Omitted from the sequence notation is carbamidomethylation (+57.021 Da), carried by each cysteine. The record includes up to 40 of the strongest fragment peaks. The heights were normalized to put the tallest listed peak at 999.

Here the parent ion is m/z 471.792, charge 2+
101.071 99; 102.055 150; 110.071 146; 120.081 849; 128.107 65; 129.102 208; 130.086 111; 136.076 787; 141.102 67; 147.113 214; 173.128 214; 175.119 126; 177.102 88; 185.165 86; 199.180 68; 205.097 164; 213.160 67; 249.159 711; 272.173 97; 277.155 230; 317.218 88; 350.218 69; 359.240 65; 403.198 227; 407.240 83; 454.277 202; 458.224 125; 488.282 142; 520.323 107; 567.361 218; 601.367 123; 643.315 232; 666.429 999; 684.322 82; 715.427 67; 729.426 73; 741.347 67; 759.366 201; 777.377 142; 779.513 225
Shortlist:
1. YIVIHGIK | near certain
Formula: C46H75N11O10
Matched intensity: 55%
Bond coverage: 6 of 7
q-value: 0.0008
Precursor neutral mass: 941.569 Da
Order taken from the database: G6-I7
Matched peaks:
101.071 99 (none); 102.055 150 (none); 110.071 146 (H immonium); 120.081 849 (none); 128.107 65 (none); 129.102 208 (y1-H2O); 130.086 111 (y1-NH3); 136.076 787 (Y immonium); 141.102 67 (none); 147.113 214 (y1); 173.128 214 (none); 175.119 126 (none); 177.102 88 (none); 185.165 86 (int IV-CO); 199.180 68 (none); 205.097 164 (none); 213.160 67 (int IV); 249.159 711 (a2); 272.173 97 (none); 277.155 230 (b2); 317.218 88 (y3); 350.218 69 (int VIH); 359.240 65 (none); 403.198 227 (none); 407.240 83 (int VIHG); 454.277 202 (y4); 458.224 125 (none); 488.282 142 (none); 520.323 107 (none); 567.361 218 (y5); 601.367 123 (none); 643.315 232 (none); 666.429 999 (y6); 684.322 82 (none); 715.427 67 (none); 729.426 73 (none); 741.347 67 (none); 759.366 201 (none); 777.377 142 (none); 779.513 225 (y7)

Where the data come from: Derived from Nicotiana benthamiana. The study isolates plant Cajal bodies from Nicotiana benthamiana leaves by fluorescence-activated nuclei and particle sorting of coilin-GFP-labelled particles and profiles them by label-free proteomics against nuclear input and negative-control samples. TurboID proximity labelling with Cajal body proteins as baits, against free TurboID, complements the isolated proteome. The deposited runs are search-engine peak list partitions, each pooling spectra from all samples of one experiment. Sample conditions: material: leaf nuclear fractions and isolated Cajal bodies; extract: fluorescence-activated sorted nuclei and particles, crosslink reversed; method: label-free, Orbitrap Exploris 480, top20 HCD; pooled peak list. Proteins were cut into peptides with trypsin. Fragments with a clear isotope pattern were recalculated as singly charged ions.